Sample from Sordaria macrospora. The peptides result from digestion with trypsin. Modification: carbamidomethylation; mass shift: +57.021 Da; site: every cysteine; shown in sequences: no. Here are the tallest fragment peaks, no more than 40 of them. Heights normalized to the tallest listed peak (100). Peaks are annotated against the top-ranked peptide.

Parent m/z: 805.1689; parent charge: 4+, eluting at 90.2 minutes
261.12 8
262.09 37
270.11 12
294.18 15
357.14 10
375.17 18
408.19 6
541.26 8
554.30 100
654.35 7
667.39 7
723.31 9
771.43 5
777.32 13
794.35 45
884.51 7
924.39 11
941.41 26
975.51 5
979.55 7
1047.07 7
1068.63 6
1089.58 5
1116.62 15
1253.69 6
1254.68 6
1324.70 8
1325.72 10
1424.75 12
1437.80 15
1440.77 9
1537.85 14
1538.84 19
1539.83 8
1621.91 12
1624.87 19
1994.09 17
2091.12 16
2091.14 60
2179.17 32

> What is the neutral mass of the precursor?
3216.646 Da, obtained as 4 × (m/z − 1.00728).

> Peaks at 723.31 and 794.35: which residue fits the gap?
The step is 71.04; alanine (A) has residue mass 71.04 and matches it.

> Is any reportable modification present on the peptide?
Yes. What should be reported: oxidation on M2.

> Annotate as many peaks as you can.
[(294.18, "y2+"), (554.30, "y4+"), (667.39, "y5+"), (979.55, "y8+"), (1116.62, "y9+"), (1253.69, "y10+"), (1324.70, "y11+"), (1437.80, "y12+"), (1621.91, "y14+"), (1994.09, "y18+"), (2091.14, "y19+"), (1089.58, "y20++"), (262.09, "b2+"), (375.17, "b3+"), (723.31, "b7+"), (794.35, "b8+"), (941.41, "b9+"), (975.51, "b28+++"), (654.35, "y11-NH3++"), (777.32, "b8-NH3+"), (924.39, "b9-NH3+"), (261.12, "M[Oxidation]I internal"), (270.11, "PGD internal"), (357.14, "SPGD internal"), (408.19, "PYF internal"), (541.26, "PGDSLA internal")]

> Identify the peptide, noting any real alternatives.
NM[Oxidation]IYGAGAFVSPGDSLAIIAHHAQLIPYFK - 0.99

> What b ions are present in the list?
b2, b3, b7, b8, b9 and b28.

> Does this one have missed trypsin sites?
No, none.

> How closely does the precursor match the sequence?
m/z calculated: 805.1680. Resulting error: +1.1 ppm.

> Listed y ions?
y2, y4, y5, y8, y9, y10, y11, y12, y14, y18, y19 and y20.